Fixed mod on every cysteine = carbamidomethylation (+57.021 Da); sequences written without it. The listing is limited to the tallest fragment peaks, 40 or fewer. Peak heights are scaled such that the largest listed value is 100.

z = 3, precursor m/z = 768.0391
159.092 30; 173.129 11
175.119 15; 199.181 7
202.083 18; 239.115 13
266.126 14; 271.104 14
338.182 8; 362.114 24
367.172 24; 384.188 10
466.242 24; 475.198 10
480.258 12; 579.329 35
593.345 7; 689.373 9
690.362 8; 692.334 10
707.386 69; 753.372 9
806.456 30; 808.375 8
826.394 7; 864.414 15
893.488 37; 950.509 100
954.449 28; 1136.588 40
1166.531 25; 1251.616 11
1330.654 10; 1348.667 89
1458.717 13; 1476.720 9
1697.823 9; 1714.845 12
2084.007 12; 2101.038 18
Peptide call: SNCLITHQPDWGSVQIQYR
Conf.: confident, 99%
Modifications: only the fixed ones
Elemental formula: C100H152N30O31S
Share of listed intensity explained: 89%
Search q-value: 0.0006
From protein: NADPH-dependent 7-cyano-7-deazaguanine reductase (queF, A0A330GEI6)
Residues: 186-204
Protein's organism: Enterobacter cloacae
Fragment assignments: 159.092 -> Imm-W | 175.119 -> y1 | 202.083 -> b2 | 239.115 -> int. TH | 266.126 -> int. HQ | 338.182 -> y2 | 362.114 -> b3 | 367.172 -> int. THQ | 466.242 -> y3 | 475.198 -> b4 | 480.258 -> int. ITHQ | 579.329 -> y4 | 690.362 -> y5-NH3 | 707.386 -> y5 | 806.456 -> y6 | 808.375 -> b7-H2O | 826.394 -> b7 | 893.488 -> y7 | 950.509 -> y8 | 954.449 -> b8 | 1136.588 -> y9 | 1166.531 -> b10 | 1251.616 -> y10 | 1330.654 -> y11-H2O | 1348.667 -> y11 | 1458.717 -> y12-H2O | 1476.720 -> y12 | 1697.823 -> y14-NH3 | 1714.845 -> y14 | 2084.007 -> y17-NH3 | 2101.038 -> y17

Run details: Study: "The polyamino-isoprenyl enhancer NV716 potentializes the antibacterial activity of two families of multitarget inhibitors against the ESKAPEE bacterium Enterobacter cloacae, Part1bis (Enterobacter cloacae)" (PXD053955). Organism of origin: Enterobacter cloacae. The sample: strain: ATCC 23355; material: cell lysate; extract: streptavidin enrichment of click-labelled proteins. The proteins underwent trypsin digestion. Instrument of acquisition: Q Exactive Plus. Note that fragments of known charge are reported as if singly charged.